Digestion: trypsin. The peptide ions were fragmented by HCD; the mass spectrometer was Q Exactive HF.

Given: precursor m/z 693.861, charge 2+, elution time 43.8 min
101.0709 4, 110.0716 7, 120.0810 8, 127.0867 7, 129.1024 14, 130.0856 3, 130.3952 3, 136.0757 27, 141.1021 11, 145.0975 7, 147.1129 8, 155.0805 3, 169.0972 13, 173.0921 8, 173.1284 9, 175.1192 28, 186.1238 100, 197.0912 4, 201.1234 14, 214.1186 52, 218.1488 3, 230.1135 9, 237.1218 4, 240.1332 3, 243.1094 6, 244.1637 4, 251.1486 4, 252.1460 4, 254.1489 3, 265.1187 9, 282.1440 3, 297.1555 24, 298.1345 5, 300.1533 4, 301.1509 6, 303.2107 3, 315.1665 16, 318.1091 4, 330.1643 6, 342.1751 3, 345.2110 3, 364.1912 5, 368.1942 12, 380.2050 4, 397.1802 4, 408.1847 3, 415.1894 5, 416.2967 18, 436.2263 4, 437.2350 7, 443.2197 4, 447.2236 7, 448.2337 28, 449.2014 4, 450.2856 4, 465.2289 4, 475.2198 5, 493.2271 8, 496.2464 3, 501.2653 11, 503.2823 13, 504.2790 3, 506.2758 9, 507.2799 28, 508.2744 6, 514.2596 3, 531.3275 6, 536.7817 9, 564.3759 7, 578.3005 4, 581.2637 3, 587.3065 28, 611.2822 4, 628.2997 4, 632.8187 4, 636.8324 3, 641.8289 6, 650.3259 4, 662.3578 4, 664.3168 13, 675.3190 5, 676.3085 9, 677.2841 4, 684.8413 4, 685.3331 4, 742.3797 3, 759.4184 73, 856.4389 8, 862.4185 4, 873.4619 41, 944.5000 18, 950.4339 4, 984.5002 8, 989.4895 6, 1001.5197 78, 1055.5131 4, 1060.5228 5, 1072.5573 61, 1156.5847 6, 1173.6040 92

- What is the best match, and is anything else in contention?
  NVTAGANPMDLKR (0.99)

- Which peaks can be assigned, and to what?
  internal TA-28 (145.0975) | internal TA-18 (155.0805) | internal TA (173.0921) | internal VT-28 (173.1284) | y1 (175.1192) | a2 (186.1238) | b2-17 (197.0912) | internal VT (201.1234) | b2 (214.1186) | internal TAG (230.1135) | internal GAN (243.1094) | b3-18 (297.1555) | internal TAGA (301.1509) | y2 (303.2107) | b3 (315.1665) | b4-18 (368.1942) | y3 (416.2967) | y7^2+ (437.2350) | b5 (443.2197) | b6-18 (496.2464) | y9^2+ (501.2653) | b6 (514.2596) | y4 (531.3275) | y10^2+ (536.7817) | y11-18^2+ (578.3005) | y11^2+ (587.3065) | b7-17 (611.2822) | b7 (628.2997) | y12^2+ (636.8324) | y5 (662.3578) | y6 (759.4184) | y7-17 (856.4389) | y7 (873.4619) | y8 (944.5000) | y9-17 (984.5002) | y9 (1001.5197) | y10 (1072.5573) | y11-17 (1156.5847) | y11 (1173.6040)

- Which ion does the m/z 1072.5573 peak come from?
  The annotation at m/z 1072.5573 is y10, which stands for the last 10 residues (AGANPMDLKR), charge 1+.

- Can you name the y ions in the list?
  y1, y2, y3, y4, y5, y6, y7, y8, y9, y10, y11 and y12.

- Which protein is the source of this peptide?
  Chaperonin GroEL (groL, D8DZI6), residues 105 to 117.